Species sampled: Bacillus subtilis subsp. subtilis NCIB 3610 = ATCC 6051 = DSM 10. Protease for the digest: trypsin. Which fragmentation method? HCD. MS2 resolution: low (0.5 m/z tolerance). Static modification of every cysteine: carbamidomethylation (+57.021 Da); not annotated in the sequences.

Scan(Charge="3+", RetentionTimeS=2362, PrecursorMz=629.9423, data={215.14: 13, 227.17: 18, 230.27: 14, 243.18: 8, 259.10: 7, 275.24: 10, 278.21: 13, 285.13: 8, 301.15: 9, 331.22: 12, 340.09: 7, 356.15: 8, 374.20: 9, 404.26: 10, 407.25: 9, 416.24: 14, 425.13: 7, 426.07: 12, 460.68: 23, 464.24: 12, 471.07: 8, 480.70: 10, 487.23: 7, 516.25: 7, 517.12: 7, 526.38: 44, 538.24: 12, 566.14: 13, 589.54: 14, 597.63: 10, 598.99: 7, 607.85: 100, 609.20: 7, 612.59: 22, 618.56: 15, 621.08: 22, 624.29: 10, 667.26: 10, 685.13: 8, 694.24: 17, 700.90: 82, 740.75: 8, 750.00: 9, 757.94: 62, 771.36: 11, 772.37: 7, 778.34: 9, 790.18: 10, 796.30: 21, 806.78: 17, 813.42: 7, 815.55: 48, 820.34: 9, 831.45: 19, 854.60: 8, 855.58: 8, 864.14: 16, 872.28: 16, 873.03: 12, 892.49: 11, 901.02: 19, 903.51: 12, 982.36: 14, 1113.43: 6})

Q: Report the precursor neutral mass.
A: (m/z − 1.00728) × 3 = 1886.805 Da.

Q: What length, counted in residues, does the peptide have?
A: Residue count: 15.

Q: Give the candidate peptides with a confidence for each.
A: SGNDNWYMLSMEERR
How sure: 99%

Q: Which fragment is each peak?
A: b3 = 259.10; y2 = 331.22; b4-H2O = 356.15; b4 = 374.20; y6²⁺ = 404.26; y7²⁺ = 460.68; b5-NH3 = 471.07; y8²⁺ = 526.38; y4 = 589.54; y9-H2O²⁺ = 598.99; y9²⁺ = 607.85; precursor-H2O³⁺ = 624.29; y10²⁺ = 700.90; y11²⁺ = 757.94; y12²⁺ = 815.55; y13²⁺ = 872.28; y14²⁺ = 901.02